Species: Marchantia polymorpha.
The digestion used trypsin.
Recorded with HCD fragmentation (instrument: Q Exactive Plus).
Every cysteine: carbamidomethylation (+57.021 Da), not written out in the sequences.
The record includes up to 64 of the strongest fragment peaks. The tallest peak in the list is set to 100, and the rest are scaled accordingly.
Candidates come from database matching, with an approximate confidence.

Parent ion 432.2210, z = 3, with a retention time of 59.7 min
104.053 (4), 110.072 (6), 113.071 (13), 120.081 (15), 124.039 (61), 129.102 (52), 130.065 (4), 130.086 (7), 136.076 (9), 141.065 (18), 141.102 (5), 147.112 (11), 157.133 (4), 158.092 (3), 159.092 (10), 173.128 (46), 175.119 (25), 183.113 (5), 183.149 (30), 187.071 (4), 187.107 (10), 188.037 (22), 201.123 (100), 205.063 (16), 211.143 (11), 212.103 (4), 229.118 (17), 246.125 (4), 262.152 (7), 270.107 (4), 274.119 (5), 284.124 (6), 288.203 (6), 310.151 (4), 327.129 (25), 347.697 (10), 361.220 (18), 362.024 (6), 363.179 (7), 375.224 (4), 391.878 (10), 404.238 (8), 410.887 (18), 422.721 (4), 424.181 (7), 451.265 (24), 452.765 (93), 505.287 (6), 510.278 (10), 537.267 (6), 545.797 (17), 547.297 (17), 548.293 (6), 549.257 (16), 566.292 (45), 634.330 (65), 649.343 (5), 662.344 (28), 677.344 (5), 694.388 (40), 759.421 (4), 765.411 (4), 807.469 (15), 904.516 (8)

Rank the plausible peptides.
GM[+15.9949]ADPLKDYIR
Match confidence: 0.99

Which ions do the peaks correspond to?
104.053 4 Imm-M
110.072 6 ?
113.071 13 ?
120.081 15 ?
124.039 61 ?
129.102 52 ?
130.065 4 ?
130.086 7 ?
136.076 9 Imm-Y
141.065 18 b2-CH4SO
141.102 5 ?
147.112 11 ?
157.133 4 ?
158.092 3 y1-NH3
159.092 10 ?
173.128 46 ?
175.119 25 y1
183.113 5 ?
183.149 30 ?
187.071 4 ?
187.107 10 ?
188.037 22 ?
201.123 100 ?
205.063 16 b2
211.143 11 ?
212.103 4 b3-CH4SO
229.118 17 ?
246.125 4 ?
262.152 7 ?
270.107 4 ?
274.119 5 ?
284.124 6 int ADP
288.203 6 y2
310.151 4 ?
327.129 25 b4-CH4SO
347.697 10 y5 2+
361.220 18 ?
362.024 6 ?
363.179 7 ?
375.224 4 ?
391.878 10 ?
404.238 8 y6 2+
410.887 18 precursor-CH4SO 3+
422.721 4 ?
424.181 7 b5-CH4SO
451.265 24 y3
452.765 93 y7 2+
505.287 6 ?
510.278 10 y8 2+
537.267 6 b6-CH4SO
545.797 17 y9 2+
547.297 17 ?
548.293 6 ?
549.257 16 ?
566.292 45 y4
634.330 65 ?
649.343 5 ?
662.344 28 ?
677.344 5 ?
694.388 40 y5
759.421 4 ?
765.411 4 ?
807.469 15 y6
904.516 8 y7

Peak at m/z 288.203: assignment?
Identity of m/z 288.203: y2 - the last 2 residues (IR), charge 1+.

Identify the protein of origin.
Imidazole glycerol phosphate synthase hisHF (AXG93_2175s1650, A0A176W7H7), residues 120 to 130.

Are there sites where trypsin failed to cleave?
1 found, after K7.

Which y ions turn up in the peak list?
y1, y2, y3, y4, y5, y6, y7, y8 and y9.